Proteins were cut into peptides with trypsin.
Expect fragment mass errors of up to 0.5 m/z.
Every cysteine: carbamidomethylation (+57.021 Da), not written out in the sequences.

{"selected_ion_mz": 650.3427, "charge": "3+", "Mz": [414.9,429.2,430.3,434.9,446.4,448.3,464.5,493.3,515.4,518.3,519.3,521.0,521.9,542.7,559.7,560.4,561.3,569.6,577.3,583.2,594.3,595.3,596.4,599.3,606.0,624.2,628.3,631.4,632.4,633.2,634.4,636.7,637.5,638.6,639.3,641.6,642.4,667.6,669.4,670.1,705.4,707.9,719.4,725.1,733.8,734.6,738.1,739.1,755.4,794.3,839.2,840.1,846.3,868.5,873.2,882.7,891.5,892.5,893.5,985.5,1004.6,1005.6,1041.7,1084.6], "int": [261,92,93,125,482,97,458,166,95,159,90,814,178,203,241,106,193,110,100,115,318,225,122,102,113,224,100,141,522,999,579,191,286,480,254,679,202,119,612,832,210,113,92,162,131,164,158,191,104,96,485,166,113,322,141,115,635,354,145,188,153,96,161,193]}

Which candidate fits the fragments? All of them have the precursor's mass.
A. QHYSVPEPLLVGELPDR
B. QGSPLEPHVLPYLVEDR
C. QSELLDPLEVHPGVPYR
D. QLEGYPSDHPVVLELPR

Best fit: B
How many b and y ions does each candidate match? 5 for A, 11 for B, 4 for C and 2 for D.

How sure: very strong
Annotation: y4 = 518.3, b10-H2O++ = 521.0, b6-H2O = 594.3, y5 = 631.4, y11++ = 669.4, y12++ = 733.8, y6 = 794.3, y14++ = 839.2, b8 = 846.3, y15++ = 882.7, y7 = 891.5, y7 isotope = 892.5, y8 = 1004.6, y8 isotope = 1005.6